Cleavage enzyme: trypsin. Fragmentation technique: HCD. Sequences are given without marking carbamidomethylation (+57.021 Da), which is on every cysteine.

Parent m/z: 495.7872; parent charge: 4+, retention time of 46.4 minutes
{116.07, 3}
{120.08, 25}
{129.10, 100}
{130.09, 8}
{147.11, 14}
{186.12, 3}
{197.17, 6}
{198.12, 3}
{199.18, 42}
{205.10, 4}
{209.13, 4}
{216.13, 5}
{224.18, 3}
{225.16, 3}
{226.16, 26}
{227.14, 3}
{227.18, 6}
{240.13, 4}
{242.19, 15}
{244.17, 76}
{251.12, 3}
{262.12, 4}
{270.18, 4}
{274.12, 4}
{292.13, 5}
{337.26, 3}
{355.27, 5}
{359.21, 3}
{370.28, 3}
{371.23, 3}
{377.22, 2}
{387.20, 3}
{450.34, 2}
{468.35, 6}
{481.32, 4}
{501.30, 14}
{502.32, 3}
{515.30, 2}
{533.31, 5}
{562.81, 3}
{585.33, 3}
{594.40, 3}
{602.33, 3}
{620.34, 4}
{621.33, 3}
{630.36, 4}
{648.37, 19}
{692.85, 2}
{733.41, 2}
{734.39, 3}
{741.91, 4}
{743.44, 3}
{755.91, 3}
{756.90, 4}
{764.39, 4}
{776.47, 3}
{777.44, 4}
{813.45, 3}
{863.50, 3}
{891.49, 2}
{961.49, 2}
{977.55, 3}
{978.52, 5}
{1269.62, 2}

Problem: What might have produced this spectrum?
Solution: LLKLKEMFNSKFGSIPK (confidence 99%)

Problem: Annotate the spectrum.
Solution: 147.11 y1 +K, 244.17 y2 +P, 501.30 y5 +GSI, 648.37 y6 +F, 776.47 y7 +K, 863.50 y8 +S, 977.55 y9 +N, 562.81 y10 2+ +F, 692.85 y12 2+ +EM, 756.90 y13 2+ +K, 813.45 y14 2+ +L, 585.33 y15 3+ +K, 227.18 b2 +LL, 355.27 b3 +K, 468.35 b4 +L, 129.10 y1-H2O, 130.09 y1-NH3, 226.16 y2-H2O, 227.14 y2-NH3, 630.36 y6-H2O, 337.26 b3-H2O, 450.34 b4-H2O, 199.18 a2, 198.12 int(SK-H2O), 205.10 int(FG), 216.13 int(SK), 242.19 int(LK), 262.12 int(FN), 274.12 int(FGS-H2O), 292.13 int(FGS), 370.28 int(KLK), 371.23 int(LKE), 120.08 immonium F

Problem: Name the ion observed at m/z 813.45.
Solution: m/z 813.45 = y14 2+; the last 14 residues (LKEMFNSKFGSIPK), charge 2+.

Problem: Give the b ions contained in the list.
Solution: b2, b3 and b4.